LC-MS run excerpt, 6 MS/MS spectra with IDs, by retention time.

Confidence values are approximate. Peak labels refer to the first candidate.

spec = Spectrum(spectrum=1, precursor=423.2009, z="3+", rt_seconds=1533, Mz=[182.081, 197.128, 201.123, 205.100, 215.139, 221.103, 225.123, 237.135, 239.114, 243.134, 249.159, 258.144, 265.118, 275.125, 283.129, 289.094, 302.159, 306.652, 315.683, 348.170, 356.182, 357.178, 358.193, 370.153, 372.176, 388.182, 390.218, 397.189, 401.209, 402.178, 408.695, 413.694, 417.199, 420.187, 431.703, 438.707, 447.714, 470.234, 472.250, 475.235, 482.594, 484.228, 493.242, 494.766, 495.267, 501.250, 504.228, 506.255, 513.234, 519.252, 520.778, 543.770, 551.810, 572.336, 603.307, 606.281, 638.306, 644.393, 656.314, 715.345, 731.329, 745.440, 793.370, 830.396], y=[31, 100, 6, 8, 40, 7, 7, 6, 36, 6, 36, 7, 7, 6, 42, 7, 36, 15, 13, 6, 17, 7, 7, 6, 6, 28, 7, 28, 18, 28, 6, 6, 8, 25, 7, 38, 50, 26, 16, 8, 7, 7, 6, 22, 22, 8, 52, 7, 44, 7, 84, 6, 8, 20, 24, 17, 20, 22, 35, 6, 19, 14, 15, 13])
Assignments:
182.081,y1
283.129,y2
420.187,y3
519.252,y4
656.314,y5
793.370,y6
397.189,y6(2+)
447.714,y7(2+)
513.234,y8(2+)
243.134,b2
493.242,b8(2+)
265.118,y2-H2O
402.178,y3-H2O
501.250,y4-H2O
638.306,y5-H2O
388.182,y6-H2O(2+)
438.707,y7-H2O(2+)
504.228,y8-H2O(2+)
225.123,b2-H2O
731.329,b6-H2O
830.396,b7-H2O
484.228,b8-H2O(2+)
215.139,a2
417.199,p-H2O(3+)
221.103,int. TH-H2O
237.135,int. HV
239.114,int. TH
275.125,int. HH
370.153,int. MTH
ID: ELMTHHVHTY (confidence 0.99)

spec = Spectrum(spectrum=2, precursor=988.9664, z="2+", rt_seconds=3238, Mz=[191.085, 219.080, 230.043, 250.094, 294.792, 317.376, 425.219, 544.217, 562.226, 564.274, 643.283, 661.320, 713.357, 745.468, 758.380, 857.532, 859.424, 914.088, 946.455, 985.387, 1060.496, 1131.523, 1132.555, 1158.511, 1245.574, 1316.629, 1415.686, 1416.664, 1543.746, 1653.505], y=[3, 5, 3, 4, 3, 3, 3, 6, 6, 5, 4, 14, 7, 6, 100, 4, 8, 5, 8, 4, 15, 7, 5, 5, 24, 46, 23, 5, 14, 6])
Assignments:
564.274,y4
661.320,y5
758.380,y6
859.424,y7
946.455,y8
1060.496,y9
1131.523,y10
1245.574,y11
1316.629,y12
1415.686,y13
1543.746,y15
219.080,b2
562.226,b6
544.217,b6-H2O
643.283,b7-H2O
191.085,a2
ID: SMSQGAVANANSTPPPYER (confidence 0.99)

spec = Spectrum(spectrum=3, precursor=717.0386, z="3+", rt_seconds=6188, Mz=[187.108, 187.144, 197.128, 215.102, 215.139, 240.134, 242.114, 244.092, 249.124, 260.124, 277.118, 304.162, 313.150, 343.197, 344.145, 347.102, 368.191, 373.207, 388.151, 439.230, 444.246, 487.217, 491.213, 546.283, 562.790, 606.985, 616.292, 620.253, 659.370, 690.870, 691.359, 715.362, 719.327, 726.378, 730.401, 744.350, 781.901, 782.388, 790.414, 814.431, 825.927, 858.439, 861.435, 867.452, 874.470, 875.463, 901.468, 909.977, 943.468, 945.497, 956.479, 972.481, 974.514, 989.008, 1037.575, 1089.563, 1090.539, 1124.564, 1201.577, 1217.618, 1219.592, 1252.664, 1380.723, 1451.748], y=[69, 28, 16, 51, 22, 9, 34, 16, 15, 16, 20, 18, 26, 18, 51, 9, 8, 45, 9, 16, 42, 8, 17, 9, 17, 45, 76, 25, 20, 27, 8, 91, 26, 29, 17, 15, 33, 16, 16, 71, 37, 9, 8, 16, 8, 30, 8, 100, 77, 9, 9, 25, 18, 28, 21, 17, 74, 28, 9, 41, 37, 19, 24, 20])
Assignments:
304.162,y2
546.283,y4
659.370,y5
730.401,y6
867.452,y7
1037.575,y9
1252.664,y11
1380.723,y13
690.870,y13(2+)
1451.748,y14
726.378,y14(2+)
790.414,y15(2+)
825.927,y16(2+)
861.435,y17(2+)
909.977,y18(2+)
945.497,y19(2+)
989.008,y20(2+)
260.124,b3
781.901,y15-NH3(2+)
901.468,y18-NH3(2+)
242.114,b3-H2O
313.150,b4-H2O
240.134,int. APA
368.191,int. PAAQ
439.230,int. PAAQA
ID: TASAPAAQAGASQGLHALLEER (confidence 0.99)

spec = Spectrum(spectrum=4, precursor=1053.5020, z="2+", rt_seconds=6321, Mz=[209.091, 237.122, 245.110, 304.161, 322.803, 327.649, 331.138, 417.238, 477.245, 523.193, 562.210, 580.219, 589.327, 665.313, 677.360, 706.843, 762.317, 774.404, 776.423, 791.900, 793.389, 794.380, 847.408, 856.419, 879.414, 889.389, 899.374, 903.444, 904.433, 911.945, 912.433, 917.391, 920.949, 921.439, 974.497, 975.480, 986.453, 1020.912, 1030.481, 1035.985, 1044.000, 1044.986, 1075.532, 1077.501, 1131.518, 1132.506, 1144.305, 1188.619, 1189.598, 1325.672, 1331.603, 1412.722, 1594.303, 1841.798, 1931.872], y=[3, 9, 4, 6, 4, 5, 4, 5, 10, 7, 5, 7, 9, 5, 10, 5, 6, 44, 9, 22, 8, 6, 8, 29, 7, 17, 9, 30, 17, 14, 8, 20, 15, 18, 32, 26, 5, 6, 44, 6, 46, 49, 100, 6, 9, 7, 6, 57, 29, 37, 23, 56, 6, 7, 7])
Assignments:
304.161,y2
417.238,y3
589.327,y5
774.404,y7
903.444,y8
974.497,y9
1075.532,y10
1188.619,y11
1325.672,y12
1412.722,y13
706.843,y13(2+)
791.900,y15(2+)
856.419,y16(2+)
920.949,y17(2+)
523.193,b4
580.219,b5
917.391,b8
1030.481,b9
1131.518,b10
1331.603,b12
794.380,b15(2+)
847.408,y16-H2O(2+)
911.945,y17-H2O(2+)
912.433,y17-NH3(2+)
562.210,b5-H2O
762.317,b7-H2O
899.374,b8-H2O
237.122,a2
1044.000,p-H2O(2+)
ID: TYEEGLSHLTAEGQATLER as its M+1 isotope (confidence 0.90)

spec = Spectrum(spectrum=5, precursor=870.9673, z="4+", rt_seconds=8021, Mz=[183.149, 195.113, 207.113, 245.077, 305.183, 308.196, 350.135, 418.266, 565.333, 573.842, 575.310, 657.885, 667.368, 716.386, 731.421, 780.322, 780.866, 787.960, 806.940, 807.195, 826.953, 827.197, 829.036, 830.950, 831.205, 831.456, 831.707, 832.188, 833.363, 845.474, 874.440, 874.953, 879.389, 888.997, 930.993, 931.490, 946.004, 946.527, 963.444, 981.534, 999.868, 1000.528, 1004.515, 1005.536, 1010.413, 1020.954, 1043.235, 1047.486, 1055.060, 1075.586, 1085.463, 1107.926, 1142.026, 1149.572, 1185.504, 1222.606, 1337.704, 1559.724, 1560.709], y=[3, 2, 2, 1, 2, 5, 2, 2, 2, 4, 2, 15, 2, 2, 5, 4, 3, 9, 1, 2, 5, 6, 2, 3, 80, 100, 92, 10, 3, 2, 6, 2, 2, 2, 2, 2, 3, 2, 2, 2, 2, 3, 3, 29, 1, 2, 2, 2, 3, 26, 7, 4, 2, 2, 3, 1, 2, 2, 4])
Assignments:
573.842,y10(2+)
657.885,y12(2+)
731.421,y13(2+)
787.960,y14(2+)
845.474,y15(2+)
888.997,y16(2+)
946.004,y17(2+)
981.534,y18(2+)
1055.060,y19(2+)
1337.704,y25(2+)
1005.536,y28(3+)
1043.235,y29(3+)
1075.586,y30(3+)
806.940,y30(4+)
1107.926,y31(3+)
831.205,y31(4+)
565.333,y10-NH3(2+)
308.196,int. PPI
807.195,y30(4+) 13C
831.456,y31(4+) 13C
831.707,y31(4+) 13C2
ID: SAPPIPSRPGPQSVFANSDLFPAPPQIPSRPVR as its M+1 isotope (confidence 0.85) or SAPPIPSRPGPQ(+0.98)SVFANSDLFPAPPQIPSRPVR (confidence 0.05)
A deamidated peptide is hard to tell from a heavier isotope of the unmodified one.

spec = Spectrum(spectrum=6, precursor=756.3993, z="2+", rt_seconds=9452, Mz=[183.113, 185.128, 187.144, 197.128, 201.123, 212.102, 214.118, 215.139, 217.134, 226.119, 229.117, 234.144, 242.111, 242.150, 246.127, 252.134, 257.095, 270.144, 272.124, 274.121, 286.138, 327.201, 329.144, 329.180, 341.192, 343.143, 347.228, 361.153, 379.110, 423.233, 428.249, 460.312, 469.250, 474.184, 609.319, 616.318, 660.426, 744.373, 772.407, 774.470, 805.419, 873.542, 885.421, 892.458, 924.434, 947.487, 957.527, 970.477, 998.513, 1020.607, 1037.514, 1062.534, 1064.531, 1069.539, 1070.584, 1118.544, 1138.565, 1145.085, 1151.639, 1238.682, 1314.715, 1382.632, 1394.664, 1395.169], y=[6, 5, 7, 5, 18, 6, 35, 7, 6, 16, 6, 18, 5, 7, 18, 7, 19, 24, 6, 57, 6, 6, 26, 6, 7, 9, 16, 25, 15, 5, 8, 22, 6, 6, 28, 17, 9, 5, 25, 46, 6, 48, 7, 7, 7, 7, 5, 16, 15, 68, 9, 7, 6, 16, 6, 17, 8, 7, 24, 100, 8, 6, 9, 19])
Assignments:
234.144,y2
347.228,y3
460.312,y4
660.426,y6
774.470,y7
873.542,y8
1020.607,y9
1151.639,y10
1238.682,y11
274.121,b2
361.153,b3
343.143,b3-H2O
474.184,b4-H2O
246.127,a2
183.113,int. SL-H2O
201.123,int. SL
214.118,int. VN
379.110,int. C(+57.02)SM
428.249,int. NSLL
ID: LC(+57.02)SMFVNSLLLSK (confidence 0.99)

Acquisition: The material is from Homo sapiens. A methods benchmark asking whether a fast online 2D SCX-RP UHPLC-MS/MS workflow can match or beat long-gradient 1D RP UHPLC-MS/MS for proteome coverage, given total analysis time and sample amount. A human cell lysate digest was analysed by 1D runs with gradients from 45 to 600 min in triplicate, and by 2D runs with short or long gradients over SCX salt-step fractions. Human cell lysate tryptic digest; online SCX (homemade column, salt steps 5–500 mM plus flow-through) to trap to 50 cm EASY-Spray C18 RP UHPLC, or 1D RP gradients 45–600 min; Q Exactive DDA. The sample: material: cell lysate tryptic digest; method: 1D RP UHPLC-MS/MS, 240 min gradient. Fragmented by HCD.